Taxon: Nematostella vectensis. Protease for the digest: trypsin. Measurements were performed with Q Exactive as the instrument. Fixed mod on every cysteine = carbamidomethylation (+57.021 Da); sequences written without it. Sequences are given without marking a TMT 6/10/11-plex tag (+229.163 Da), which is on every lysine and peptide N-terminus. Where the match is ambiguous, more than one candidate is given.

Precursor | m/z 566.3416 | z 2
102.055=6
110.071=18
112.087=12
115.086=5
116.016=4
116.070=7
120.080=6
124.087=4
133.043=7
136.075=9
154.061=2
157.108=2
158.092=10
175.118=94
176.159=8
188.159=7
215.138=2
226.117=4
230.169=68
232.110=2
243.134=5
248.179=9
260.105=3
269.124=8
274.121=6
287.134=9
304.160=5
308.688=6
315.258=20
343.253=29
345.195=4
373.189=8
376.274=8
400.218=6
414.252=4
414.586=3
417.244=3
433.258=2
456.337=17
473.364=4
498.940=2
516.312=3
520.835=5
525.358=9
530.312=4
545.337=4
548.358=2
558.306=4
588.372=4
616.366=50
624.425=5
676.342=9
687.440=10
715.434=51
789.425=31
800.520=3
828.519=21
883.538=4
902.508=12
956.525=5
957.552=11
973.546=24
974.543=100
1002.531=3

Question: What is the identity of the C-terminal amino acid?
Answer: Arginine (R).

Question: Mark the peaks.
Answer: E immonium 102.055 | R-NH3 immonium 112.087 | C(cam) immonium 133.043 | y1-H2O 157.108 | y1-NH3 158.092 | y1 175.118 | int IE-CO 215.138 | whole tag 230.169 | int CV-CO 232.110 | int IE 243.134 | int CV 260.105 | int LC 274.121 | y2-NH3 287.134 | y2 304.160 | a1 315.258 | b1 343.253 | int LCV 373.189 | y3-NH3 400.218 | y3 417.244 | b2 456.337 | y4 516.312 | a3 588.372 | b3 616.366 | y5 676.342 | a4 687.440 | b4 715.434 | y6 789.425 | a5 800.520 | b5 828.519 | b6 957.552

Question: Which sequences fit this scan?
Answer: ILCVIER
Reliability: firm, 99%

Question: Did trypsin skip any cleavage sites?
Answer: Zero.

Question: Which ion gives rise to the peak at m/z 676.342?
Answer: Ion y5 is the peak at m/z 676.342: the last 5 residues (CVIER), charge 1+.

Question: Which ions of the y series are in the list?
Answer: y1, y2, y3, y4, y5 and y6.

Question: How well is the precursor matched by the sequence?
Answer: m/z (calc) = 566.3415; error = +0.2 ppm.